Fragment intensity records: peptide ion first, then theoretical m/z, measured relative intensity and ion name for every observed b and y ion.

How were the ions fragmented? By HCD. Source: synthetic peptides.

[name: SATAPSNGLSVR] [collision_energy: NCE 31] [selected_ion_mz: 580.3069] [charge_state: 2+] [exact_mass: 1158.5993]
159.076;0.16 b2
175.119;0.12 y1
260.124;0.15 b3
274.187;0.02 y2
331.161;0.03 b4
361.219;0.03 y3
415.230;0.50 y8 2+
450.749;0.09 y9 2+
531.325;0.04 y5
645.368;0.04 y6
732.400;0.10 y7
829.453;1.00 y8
900.490;0.14 y9
1001.537;0.07 y10

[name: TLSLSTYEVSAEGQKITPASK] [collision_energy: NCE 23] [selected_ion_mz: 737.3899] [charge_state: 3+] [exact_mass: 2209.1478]
147.113;0.01 y1
215.139;0.27 b2
234.145;0.01 y2
302.171;0.09 b3
402.235;0.05 y4
415.255;0.02 b4
465.274;0.01 y9 2+
502.287;0.01 b5
503.282;0.02 y5
565.314;0.01 y11 2+
608.830;0.03 y12 2+
616.366;0.01 y6
658.364;0.04 y13 2+
722.886;0.08 y14 2+
744.461;0.01 y7
766.398;0.01 b7
797.902;0.01 b15 2+
804.417;0.15 y15 2+
854.941;0.18 y16 2+
895.441;0.01 b8
898.457;0.44 y17 2+
929.541;0.01 y9
954.999;0.15 y18 2+
989.012;0.01 b19 2+
998.515;1.00 y19 2+
1055.057;0.01 y20 2+
1058.584;0.01 y10
1129.621;0.01 y11
1216.653;0.02 y12
1315.722;0.01 y13
1594.796;0.01 b15

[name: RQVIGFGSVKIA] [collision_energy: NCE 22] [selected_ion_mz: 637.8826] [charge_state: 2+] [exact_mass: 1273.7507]
203.139;0.05 y2
331.234;0.06 y3
384.235;0.01 b3
423.235;0.01 b8 2+
472.769;0.01 b9 2+
497.319;0.02 b4
536.817;0.08 b10 2+
554.341;0.01 b5
574.356;0.01 y6
593.359;1.00 b11 2+
701.409;0.02 b6
758.431;0.01 b7
778.446;0.01 y8
845.463;0.03 b8
944.531;0.22 b9
1072.626;0.06 b10

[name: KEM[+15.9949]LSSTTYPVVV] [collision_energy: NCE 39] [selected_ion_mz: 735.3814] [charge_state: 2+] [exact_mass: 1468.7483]
118.086;0.13 y1
217.155;1.00 y2
258.145;0.10 b2
405.180;0.10 b3
413.276;0.19 y4
518.264;0.18 b4
577.774;0.04 b10 2+
605.296;0.23 b5
692.328;0.14 b6
793.376;0.16 b7
894.424;0.58 b8
1057.487;0.54 b9

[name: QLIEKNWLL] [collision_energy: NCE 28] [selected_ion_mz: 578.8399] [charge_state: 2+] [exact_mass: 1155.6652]
132.102;0.44 y1
242.150;0.54 b2
245.186;0.44 y2
355.234;0.18 b3
456.751;0.14 b7 2+
458.269;0.04 y7 2+
484.277;0.06 b4
513.293;0.22 b8 2+
612.372;0.04 b5
673.403;0.35 y5
726.414;0.12 b6
802.446;0.68 y6
912.494;0.39 b7
915.530;1.00 y7
1025.578;0.09 b8
1028.614;0.09 y8

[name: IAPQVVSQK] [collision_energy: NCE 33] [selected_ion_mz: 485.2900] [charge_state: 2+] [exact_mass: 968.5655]
147.113;0.10 y1
185.128;0.12 b2
275.171;0.01 y2
362.203;0.07 y3
393.229;1.00 y7 2+
428.748;0.04 y8 2+
461.272;0.08 y4
560.340;0.14 y5
688.399;0.08 y6
785.452;0.22 y7
856.489;0.02 y8

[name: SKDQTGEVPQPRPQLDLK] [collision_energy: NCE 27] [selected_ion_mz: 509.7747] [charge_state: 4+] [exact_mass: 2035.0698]
147.113;0.03 y1
216.134;0.02 b2
260.197;0.13 y2
280.637;0.01 b5 2+
309.148;0.01 b6 2+
331.161;0.01 b3
373.669;0.03 b7 2+
375.224;0.01 y3
397.900;0.26 y10 3+
423.204;0.02 b8 2+
430.922;0.01 y11 3+
459.220;0.01 b4
483.790;0.14 y8 2+
547.819;0.04 y9 2+
560.267;0.01 b5
596.346;1.00 y10 2+
617.289;0.02 b6
645.880;0.06 y11 2+
650.353;0.06 y17 3+
710.401;0.03 y12 2+
738.912;0.05 y13 2+
746.332;0.23 b7
845.400;0.07 b8
966.573;0.03 y8